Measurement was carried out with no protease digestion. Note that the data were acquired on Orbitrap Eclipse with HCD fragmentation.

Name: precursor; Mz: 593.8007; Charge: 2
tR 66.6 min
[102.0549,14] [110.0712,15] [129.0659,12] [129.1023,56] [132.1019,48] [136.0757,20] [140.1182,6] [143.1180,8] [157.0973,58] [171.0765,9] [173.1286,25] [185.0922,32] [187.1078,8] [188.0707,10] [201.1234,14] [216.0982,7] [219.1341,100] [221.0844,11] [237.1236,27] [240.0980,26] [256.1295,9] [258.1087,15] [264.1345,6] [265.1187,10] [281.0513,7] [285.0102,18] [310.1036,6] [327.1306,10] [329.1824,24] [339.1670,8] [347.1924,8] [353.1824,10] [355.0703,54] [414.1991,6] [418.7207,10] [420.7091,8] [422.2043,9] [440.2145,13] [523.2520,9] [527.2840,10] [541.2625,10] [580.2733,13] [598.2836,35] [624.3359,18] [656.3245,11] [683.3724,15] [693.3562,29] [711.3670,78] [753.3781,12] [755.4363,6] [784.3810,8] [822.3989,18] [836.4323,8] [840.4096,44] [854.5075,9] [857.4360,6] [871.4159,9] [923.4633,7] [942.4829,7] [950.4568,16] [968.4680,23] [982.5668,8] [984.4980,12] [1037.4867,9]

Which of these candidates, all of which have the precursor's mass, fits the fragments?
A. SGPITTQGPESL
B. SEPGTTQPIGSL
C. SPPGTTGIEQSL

C = SPPGTTGIEQSL. Match counts for b and y ions: 3 for A, 3 for B and 11 for C.

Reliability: 99%
Annotation: immonium E (102.05); y1 (132.10); a2 (157.10); b2 (185.09); y2-H2O (201.12); QS internal (216.10); y2 (219.13); EQ-H2O internal (240.10); PGT internal (256.13); EQ internal (258.11); b3-H2O (264.13); y3-H2O (329.18); b4 (339.17); y3 (347.19); PPGT internal (353.18); PGTTG internal (414.20); b5-H2O (422.20); b5 (440.21); b6-H2O (523.25); PGTTGI internal (527.28); b6 (541.26); b7-H2O (580.27); b7 (598.28); a8 (683.37); b8-H2O (693.36); b8 (711.37); b9-H2O (822.40); b9 (840.41); b10-H2O (950.46); b10 (968.47); y10-H2O (984.50); b11-H2O (1037.49)